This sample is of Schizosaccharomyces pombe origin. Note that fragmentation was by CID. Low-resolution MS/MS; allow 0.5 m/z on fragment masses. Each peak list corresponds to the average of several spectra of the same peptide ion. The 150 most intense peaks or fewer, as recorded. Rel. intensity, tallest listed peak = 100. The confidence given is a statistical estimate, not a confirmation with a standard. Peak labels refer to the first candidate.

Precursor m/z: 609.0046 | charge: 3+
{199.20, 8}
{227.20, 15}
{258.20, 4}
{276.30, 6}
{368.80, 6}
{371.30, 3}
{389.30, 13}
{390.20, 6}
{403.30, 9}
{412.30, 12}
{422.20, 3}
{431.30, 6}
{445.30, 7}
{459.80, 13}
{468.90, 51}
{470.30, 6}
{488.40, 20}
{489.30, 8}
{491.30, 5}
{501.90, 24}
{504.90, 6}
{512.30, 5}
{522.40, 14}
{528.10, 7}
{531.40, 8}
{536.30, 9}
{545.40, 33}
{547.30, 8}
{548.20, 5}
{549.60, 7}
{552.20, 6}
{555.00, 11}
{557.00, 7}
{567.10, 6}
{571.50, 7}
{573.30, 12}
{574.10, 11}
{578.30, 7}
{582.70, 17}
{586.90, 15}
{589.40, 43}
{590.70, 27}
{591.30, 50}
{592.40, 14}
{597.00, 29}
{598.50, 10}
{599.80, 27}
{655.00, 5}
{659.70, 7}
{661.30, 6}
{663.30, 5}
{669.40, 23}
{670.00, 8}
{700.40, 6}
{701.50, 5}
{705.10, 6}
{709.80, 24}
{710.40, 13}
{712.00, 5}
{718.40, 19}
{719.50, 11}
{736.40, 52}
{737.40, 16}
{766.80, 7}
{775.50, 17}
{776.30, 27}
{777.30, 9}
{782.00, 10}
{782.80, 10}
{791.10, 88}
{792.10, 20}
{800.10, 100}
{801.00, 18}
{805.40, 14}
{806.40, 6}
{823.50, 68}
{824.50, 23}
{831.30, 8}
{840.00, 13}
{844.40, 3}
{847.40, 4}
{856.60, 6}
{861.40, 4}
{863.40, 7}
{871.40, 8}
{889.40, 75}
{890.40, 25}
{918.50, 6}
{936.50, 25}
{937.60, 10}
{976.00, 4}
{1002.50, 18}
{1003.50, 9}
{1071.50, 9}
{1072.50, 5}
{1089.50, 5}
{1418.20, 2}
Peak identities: 389.30 is y3; 488.40 is y4; 589.40 is y5; 736.40 is y6; 368.80 is y6^2+; 823.50 is y7; 412.30 is y7^2+; 936.50 is y8; 468.90 is y8^2+; 800.10 is y14^2+; 856.60 is y15^2+; 227.20 is b2; 489.30 is b4; 776.30 is b7; 889.40 is b8; 445.30 is b8^2+; 1002.50 is b9; 501.90 is b9^2+; 1089.50 is b10; 545.40 is b10^2+; 775.50 is b14^2+; 840.00 is b15^2+; 258.20 is y2-18; 371.30 is y3-18; 470.30 is y4-18; 805.40 is y7-18; 918.50 is y8-18; 459.80 is y8-18^2+; 791.10 is y14-18^2+; 847.40 is y15-18^2+; 871.40 is b8-18; 1071.50 is b10-18; 536.30 is b10-18^2+; 199.20 is a2; 718.40 is y13^2+ or y6-18; 737.40 is y6 isotope; 777.30 is b7 isotope; 824.50 is y7 isotope; 890.40 is b8 isotope; 937.60 is y8 isotope; 1003.50 is b9 isotope; 1072.50 is b10-18 isotope
Sequence: IIYVDDGILSFTVIEK
Certainty: confident, 99%
Modifications: none | Elemental formula: C86H137N17O26 | Monoisotopic mass: 1823.9921 Da | Bonds covered: 12 of 15 | Residues whose order the peaks leave open: Y3-V4, D5-G7